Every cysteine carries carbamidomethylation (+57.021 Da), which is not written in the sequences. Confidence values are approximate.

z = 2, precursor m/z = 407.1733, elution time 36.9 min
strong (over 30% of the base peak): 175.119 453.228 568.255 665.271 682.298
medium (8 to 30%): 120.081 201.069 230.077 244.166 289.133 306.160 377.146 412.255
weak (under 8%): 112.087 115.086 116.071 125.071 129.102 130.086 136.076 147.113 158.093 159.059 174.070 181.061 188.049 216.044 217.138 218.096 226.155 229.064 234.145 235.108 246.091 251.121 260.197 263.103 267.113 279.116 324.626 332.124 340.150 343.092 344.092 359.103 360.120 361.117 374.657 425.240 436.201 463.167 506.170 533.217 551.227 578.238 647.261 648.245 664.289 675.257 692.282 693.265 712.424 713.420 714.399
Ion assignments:
175.119 → y(1)
306.160 → y(2)
453.228 → y(3)
568.255 → y(4)
682.298 → y(5)
246.091 → b(2)
361.117 → b(3)
158.093 → y(1)-NH3
289.133 → y(2)-NH3
436.201 → y(3)-NH3
551.227 → y(4)-NH3
664.289 → y(5)-H2O
665.271 → y(5)-NH3
229.064 → b(2)-NH3
344.092 → b(3)-NH3
218.096 → a(2)
230.077 → internal ND
235.108 → internal DF-CO
251.121 → internal FM-CO
263.103 → internal DF
279.116 → internal FM
377.146 → internal NDF
112.087 → imm. R-NH3
120.081 → imm. F
Sequences that fit:
1) MNDFMR (secure)
Formula: C33H52N10O10S2; Calculated monoisotopic mass: 812.3309 Da; Matched intensity: 71%; Bonds covered: 5 of 5; Source protein: Gamma-interferon-inducible protein 16 (IFI16, Q16666); Organism: Homo sapiens; Precursor neutral mass: 812.332 Da; Order taken from the database: none

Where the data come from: This one is from Homo sapiens. Sample details: clinical group: histologically normal; time: adult; material: testis; extract: basic reversed-phase peptide fractionation; method: basic reversed-phase fractionation, LTQ Orbitrap Elite; fraction: 06. Protein cleavage by trypsin. Fragmentation = HCD.